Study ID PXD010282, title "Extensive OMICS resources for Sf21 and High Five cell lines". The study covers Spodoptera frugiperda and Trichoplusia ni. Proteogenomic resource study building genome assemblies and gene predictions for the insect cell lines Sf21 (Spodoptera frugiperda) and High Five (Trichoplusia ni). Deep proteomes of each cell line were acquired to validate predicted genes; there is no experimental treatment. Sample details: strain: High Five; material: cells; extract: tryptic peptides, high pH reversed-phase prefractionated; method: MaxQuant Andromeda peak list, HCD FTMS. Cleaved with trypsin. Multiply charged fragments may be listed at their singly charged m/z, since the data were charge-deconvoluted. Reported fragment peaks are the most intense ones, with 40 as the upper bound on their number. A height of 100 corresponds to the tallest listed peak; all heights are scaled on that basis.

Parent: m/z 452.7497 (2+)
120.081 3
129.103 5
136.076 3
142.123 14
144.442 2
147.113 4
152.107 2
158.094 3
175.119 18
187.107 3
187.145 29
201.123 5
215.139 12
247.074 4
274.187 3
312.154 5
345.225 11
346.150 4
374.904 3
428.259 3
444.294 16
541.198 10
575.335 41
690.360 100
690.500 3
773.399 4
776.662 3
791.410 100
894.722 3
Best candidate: ITDMVAVR - 0.99
Modified residues: none
Formula: C38H69N11O12S
Calculated mass: 903.4848 Da
Intensity explained: 83%
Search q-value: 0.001
Neutral mass: 903.485 Da
Order taken from the database: none
Fragment annotation:
158.094,y1-NH3
175.119,y1
187.145,a2
215.139,b2
247.074,int. DM
274.187,y2
312.154,b3-H2O
345.225,y3
444.294,y4
575.335,y5
690.360,y6
773.399,y7-H2O
791.410,y7